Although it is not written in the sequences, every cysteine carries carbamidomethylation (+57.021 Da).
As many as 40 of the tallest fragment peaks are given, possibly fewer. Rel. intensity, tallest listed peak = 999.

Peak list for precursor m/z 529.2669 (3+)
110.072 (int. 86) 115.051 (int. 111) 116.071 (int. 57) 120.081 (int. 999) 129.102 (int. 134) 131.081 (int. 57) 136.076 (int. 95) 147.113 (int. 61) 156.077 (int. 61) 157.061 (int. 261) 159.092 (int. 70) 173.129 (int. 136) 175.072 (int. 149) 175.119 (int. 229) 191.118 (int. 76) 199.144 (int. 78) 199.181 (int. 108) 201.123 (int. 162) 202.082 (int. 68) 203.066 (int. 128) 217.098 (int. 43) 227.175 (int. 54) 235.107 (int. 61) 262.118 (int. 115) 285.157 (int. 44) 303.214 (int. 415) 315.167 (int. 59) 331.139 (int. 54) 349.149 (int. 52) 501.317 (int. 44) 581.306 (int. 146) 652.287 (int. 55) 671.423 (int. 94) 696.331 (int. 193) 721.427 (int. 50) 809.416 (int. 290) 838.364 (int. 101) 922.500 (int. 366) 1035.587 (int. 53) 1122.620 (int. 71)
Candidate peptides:
#1 SDFNSILLDYDKR (prob. 0.99)
Mods: none
Formula: C70H108N18O24
Precursor error: +0.3 ppm
Matched intensity: 72%
Bond coverage: 9 of 12
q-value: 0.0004
Neutral mass: 1584.779 Da
Order not fixed by the main ion series: S1-D2, F3-N4, Y10-D11
Explained peaks:
imm(F)	120.081
imm(Y)	136.076
internal SI-CO	173.129
a2	175.072
y1	175.119
internal IL-CO	199.181
internal SI	201.123
internal NS	202.082
b2	203.066
internal IL	227.175
internal FN	262.118
y2	303.214
internal NSI	315.167
internal FNS-H2O	331.139
internal FNS	349.149
y4	581.306
y5	696.331
y6	809.416
y7	922.500
y8	1035.587
y9	1122.620

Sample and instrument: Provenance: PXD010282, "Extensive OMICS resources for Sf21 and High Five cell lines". Species listed for the study: Spodoptera frugiperda and Trichoplusia ni. The sample: strain: Sf21; material: cells; extract: tryptic peptides, high pH reversed-phase prefractionated; method: MaxQuant Andromeda peak list, HCD FTMS. Enzyme used for proteolysis: trypsin. Charge deconvolution was applied to those fragments whose charge was readable.